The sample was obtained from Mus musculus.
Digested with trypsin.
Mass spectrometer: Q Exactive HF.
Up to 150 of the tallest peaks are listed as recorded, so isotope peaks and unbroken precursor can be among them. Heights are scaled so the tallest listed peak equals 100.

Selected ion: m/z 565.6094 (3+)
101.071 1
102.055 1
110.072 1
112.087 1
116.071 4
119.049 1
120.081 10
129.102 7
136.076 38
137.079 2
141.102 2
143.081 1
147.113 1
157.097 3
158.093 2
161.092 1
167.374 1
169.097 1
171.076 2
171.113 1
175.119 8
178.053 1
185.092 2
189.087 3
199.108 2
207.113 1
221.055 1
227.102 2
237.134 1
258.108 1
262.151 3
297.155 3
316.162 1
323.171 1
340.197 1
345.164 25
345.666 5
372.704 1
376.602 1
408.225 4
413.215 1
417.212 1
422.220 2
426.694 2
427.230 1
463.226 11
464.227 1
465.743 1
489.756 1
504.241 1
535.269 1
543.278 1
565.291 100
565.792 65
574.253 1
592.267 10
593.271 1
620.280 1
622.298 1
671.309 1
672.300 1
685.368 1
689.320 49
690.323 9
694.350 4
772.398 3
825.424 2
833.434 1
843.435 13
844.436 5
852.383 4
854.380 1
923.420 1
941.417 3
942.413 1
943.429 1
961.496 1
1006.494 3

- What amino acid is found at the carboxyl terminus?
  Arginine, R.

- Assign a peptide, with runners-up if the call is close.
  SPNKPTFAYPESNSR 99%

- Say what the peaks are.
  102.06: imm E; 112.09: imm R-NH3; 120.08: imm F; 136.08: imm Y; 137.08: imm Y isotope; 157.10: a2; 158.09: y1-NH3; 171.11: int(PT-CO); 175.12: y1; 185.09: b2; 199.11: int(PT); 227.10: int(PE); 262.15: y2; 340.20: int(PNK); 345.16: y6^2+; 345.67: y6^2+ isotope; 413.22: b8-H2O^2+; 417.21: int(PTFA); 422.22: b8^2+; 426.69: y7^2+; 427.23: b4; 463.23: y4; 464.23: y4 isotope; 543.28: b10-H2O^2+; 574.25: y5-H2O; 592.27: y5; 593.27: y5 isotope; 671.31: y6-H2O; 672.30: y6-NH3; 685.37: int(PNKPTF); 689.32: y6; 690.32: y6 isotope; 772.40: b7; 825.42: b8-H2O; 843.44: b8; 844.44: b8 isotope; 852.38: y7; 923.42: y8; 1006.49: b9

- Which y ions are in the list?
  y1, y2, y4, y5, y6, y7 and y8.